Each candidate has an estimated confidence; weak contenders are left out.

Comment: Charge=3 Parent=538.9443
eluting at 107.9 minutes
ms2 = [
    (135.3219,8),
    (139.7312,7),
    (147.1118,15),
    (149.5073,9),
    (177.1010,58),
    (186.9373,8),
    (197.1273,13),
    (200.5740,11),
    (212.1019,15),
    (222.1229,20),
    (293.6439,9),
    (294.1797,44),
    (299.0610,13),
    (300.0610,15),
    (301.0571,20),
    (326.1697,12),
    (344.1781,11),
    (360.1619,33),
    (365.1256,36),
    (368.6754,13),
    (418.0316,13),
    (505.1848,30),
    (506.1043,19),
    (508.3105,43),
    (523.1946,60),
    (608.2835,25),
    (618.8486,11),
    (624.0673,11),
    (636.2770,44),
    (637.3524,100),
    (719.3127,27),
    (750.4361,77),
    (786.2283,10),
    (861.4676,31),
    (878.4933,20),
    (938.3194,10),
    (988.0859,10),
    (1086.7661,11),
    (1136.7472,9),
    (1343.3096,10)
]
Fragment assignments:
  147.1118 y_1 +K
  294.1797 y_2 +F
  508.3105 y_4 +TL
  637.3524 y_5 +E
  750.4361 y_6 +I
  878.4933 y_7 +Q
  365.1256 b_2 +(+57.02)-FC(+57.02)
  523.1946 b_4 +TG
  636.2770 b_5 +L
  861.4676 y_7-NH3
  505.1848 b_4-H2O
  719.3127 b_6-H2O
  177.1010 a_1
  608.2835 a_5
  326.1697 int IET-H2O
  344.1781 int IET
Peptide: (+57.02)-FC(+57.02)TGLTQIETLFK - 90%
Modifications: carbamidomethylation on the N-terminus and carbamidomethylation on C2
Protein match: Creatine kinase B-type (CKB, P12277)
Protein positions: 253-265
Species: Homo sapiens
Measured neutral mass: 1613.811 Da

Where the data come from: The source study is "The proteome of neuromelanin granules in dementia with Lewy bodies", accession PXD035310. The sample is from Homo sapiens. The digestion used trypsin. Fragmentation: HCD; instrument: Orbitrap Fusion Lumos.